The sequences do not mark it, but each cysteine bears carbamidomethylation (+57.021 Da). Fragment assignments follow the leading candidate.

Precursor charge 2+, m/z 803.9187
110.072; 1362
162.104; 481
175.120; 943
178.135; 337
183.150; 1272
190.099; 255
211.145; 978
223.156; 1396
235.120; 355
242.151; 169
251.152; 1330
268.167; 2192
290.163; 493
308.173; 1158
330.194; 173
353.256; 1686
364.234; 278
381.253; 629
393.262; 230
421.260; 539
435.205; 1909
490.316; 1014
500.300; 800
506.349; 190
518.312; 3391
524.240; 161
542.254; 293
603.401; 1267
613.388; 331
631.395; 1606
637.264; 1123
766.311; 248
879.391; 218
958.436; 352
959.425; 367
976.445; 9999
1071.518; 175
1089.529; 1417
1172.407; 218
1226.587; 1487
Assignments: 175.120 (y1); 435.205 (y3); 637.264 (y5); 766.311 (y6); 879.391 (y7); 976.445 (y8); 1089.529 (y9); 1226.587 (y10); 211.145 (b2); 268.167 (b3); 381.253 (b4); 518.312 (b5); 631.395 (b6); 958.436 (y8-18); 959.425 (y8-17); 1071.518 (y9-18); 500.300 (b5-18); 613.388 (b6-18); 183.150 (a2); 353.256 (a4); 490.316 (a5); 603.401 (a6); 223.156 (internal IH-28); 251.152 (internal IH); 308.173 (internal GIH); 364.234 (internal IHI); 421.260 (internal LGIH); 110.072 (H immonium)
Candidate: PLGIHIPLESDMER
Conf.: near certain
Alternatives: none close
Modified residues: none; Chemical formula: C70H115N19O22S; Calculated mass: 1605.8185 Da; Precursor mass error: +2.7 ppm; Share of listed intensity explained: 92%; Protein: Amine oxidase [copper-containing] 2 (AOC2, O75106); Measured neutral mass: 1605.823 Da; Order not fixed by the main ion series: P1-L2, S10-D11, M12-E13

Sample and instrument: The sample material stems from Homo sapiens. Ions fragmented via HCD.